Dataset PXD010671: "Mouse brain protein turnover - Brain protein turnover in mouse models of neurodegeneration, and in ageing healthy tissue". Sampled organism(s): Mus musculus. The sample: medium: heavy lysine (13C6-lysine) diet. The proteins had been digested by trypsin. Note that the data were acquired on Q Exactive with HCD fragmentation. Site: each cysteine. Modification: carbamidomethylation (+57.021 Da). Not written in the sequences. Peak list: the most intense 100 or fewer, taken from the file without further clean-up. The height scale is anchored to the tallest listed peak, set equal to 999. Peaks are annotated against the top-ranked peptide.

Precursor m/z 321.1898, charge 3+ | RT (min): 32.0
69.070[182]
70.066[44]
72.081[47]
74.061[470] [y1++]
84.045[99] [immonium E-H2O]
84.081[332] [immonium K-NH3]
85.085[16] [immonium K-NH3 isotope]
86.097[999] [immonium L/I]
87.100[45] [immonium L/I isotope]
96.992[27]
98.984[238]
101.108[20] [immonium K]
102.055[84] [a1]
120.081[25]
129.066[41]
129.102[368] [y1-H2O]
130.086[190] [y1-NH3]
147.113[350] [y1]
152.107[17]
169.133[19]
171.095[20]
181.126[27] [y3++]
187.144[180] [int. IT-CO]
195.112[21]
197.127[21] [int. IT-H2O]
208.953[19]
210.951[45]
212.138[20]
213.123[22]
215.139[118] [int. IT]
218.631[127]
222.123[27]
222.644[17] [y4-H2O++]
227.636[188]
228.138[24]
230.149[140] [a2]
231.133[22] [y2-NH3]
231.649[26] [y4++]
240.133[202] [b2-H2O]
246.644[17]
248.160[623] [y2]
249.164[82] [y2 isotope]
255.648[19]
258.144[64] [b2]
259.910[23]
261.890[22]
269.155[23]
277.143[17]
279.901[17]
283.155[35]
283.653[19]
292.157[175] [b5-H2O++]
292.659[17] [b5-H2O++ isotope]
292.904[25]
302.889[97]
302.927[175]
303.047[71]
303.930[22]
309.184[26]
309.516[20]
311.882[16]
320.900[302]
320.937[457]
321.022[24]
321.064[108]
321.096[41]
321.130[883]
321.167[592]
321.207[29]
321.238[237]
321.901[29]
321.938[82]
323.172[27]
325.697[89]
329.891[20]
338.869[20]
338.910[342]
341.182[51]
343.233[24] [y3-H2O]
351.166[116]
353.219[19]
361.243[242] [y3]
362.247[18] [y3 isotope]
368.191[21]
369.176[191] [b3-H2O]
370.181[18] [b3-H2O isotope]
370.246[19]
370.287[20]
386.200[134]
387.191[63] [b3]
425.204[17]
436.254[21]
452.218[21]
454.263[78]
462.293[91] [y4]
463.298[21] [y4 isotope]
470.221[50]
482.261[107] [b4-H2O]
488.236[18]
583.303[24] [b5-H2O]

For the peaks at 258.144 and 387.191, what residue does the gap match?
The difference is 129.047, which corresponds to glutamate (E), residue mass 129.043.

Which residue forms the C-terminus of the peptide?
K, that is, lysine.

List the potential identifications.
EKEITITK
Confidence in the match: very strong, 98%